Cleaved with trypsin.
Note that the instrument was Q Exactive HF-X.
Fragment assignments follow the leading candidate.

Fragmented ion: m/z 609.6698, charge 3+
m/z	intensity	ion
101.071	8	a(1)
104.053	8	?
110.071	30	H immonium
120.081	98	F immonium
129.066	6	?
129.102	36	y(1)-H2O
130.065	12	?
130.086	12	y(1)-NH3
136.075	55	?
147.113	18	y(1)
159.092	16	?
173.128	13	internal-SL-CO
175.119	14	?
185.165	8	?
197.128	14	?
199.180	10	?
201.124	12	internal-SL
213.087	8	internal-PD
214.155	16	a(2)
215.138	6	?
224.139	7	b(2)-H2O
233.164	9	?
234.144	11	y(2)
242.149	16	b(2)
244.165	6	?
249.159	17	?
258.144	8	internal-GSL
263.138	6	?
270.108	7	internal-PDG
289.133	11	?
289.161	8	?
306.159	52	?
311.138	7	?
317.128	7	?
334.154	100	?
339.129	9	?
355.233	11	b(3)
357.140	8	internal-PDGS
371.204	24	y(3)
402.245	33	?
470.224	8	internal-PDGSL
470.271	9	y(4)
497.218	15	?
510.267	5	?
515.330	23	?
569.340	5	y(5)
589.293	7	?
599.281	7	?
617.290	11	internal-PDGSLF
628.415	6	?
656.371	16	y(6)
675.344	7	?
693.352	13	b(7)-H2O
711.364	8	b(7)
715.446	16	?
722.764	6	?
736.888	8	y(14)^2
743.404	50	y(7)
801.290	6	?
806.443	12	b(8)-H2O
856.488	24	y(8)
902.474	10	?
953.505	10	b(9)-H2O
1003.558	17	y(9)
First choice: QLLPDGSLFISSVVHSK (prob. 0.99)
PTMs: none
Mass error: -3.4 ppm
Intensity explained: 51%
Bond coverage: 12 of 16
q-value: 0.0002
Observed mass: 1825.988 Da